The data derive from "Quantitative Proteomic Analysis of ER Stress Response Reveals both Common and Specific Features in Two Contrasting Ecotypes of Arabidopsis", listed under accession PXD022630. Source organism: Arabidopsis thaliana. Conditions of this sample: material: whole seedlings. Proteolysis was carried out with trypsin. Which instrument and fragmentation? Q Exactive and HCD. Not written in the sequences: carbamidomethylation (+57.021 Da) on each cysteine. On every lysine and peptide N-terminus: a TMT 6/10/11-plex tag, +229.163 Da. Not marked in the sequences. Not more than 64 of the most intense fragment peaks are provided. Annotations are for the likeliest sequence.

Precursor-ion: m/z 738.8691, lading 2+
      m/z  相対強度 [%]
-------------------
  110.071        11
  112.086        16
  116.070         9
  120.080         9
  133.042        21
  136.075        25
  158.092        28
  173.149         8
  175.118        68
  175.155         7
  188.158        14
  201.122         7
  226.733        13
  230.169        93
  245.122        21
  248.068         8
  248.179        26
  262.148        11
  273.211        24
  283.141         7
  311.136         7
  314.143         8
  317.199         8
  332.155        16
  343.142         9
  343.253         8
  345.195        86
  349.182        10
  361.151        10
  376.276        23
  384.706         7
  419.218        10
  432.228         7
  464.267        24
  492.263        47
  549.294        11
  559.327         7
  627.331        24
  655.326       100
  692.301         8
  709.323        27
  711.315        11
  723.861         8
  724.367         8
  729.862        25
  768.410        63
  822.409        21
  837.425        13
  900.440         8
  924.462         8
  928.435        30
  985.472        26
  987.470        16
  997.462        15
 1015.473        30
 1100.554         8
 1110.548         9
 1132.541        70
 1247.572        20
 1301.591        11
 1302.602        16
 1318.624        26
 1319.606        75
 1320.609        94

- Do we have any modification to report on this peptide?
  Modifications to report: none.

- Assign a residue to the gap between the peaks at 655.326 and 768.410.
  The two peaks differ by 113.084; this matches leucine or isoleucine (L/I), residue mass 113.084.

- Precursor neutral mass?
  Neutral mass = 2 × (m/z − 1.00728) = 1475.724 Da.

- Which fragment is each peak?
  Imm-R-NH3 = 112.086 | Imm-F = 120.080 | Imm-C(cam) = 133.042 | Imm-Y = 136.075 | y1-NH3 = 158.092 | y1 = 175.118 | int SL = 201.122 | cleaved tag = 230.169 | y2-NH3 = 245.122 | int CS = 248.068 | y2 = 262.148 | int FY-CO = 283.141 | int FY = 311.136 | a1 = 317.199 | y3-NH3 = 332.155 | int ICS-H2O = 343.142 | b1 = 345.195 | y3 = 349.182 | int ICS = 361.151 | a2 = 464.267 | b2 = 492.263 | y5 = 549.294 | a3 = 627.331 | b3 = 655.326 | y6-NH3 = 692.301 | y6 = 709.323 | prec-H2O^2+ = 729.862 | b4 = 768.410 | y7 = 822.409 | a5 = 900.440 | b5 = 928.435 | y8 = 985.472 | a6 = 987.470 | b6-H2O = 997.462 | b6 = 1015.473 | b7-H2O = 1110.548 | y9 = 1132.541

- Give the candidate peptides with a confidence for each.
  DFYICSLSSR (very high, 99%)